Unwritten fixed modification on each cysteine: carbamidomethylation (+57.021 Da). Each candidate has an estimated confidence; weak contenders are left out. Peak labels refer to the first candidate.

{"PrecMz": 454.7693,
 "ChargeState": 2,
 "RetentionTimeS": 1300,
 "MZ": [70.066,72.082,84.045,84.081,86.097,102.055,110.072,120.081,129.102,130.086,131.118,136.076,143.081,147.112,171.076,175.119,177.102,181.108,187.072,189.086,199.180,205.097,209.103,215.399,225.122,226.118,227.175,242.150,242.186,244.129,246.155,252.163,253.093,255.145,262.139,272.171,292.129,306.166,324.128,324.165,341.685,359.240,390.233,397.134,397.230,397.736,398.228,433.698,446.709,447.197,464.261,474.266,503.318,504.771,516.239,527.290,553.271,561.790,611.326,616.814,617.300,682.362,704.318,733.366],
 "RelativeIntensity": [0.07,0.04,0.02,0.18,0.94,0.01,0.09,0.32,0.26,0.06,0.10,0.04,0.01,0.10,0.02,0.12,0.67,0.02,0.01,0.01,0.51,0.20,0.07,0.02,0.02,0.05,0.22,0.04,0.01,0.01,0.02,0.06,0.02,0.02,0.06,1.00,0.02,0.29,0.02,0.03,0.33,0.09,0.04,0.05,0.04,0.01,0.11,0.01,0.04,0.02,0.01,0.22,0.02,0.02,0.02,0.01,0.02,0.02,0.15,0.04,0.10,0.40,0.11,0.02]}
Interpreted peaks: y1 (175.119) | y2 (246.155) | y3 (359.240) | y4 (474.266) | y5 (611.326) | y5^2 (306.166) | y6 (682.362) | y6^2 (341.685) | y7^2 (398.228) | b2 (227.175) | a2 (199.180) | int(AH-CO) (181.108) | int(AH) (209.103) | int(HD) (253.093) | int(AHD) (324.128) | imm(L/I) (86.097) | imm(H) (110.072)
Candidate: LIAHDLAR
Probability: 99%
Modified residues: none
Theoretical neutral mass: 907.5240 Da
Mass error: +0.1 ppm
Explained intensity: 47%
Backbone bonds with an ion: 7 of 7
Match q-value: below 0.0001
Protein's organism: Nasonia vitripennis
Measured neutral mass: 907.524 Da
Order not fixed by the main ion series: none

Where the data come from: The sample comes from Nasonia vitripennis. enzyme=trypsin. The instrument used was Q Exactive HF.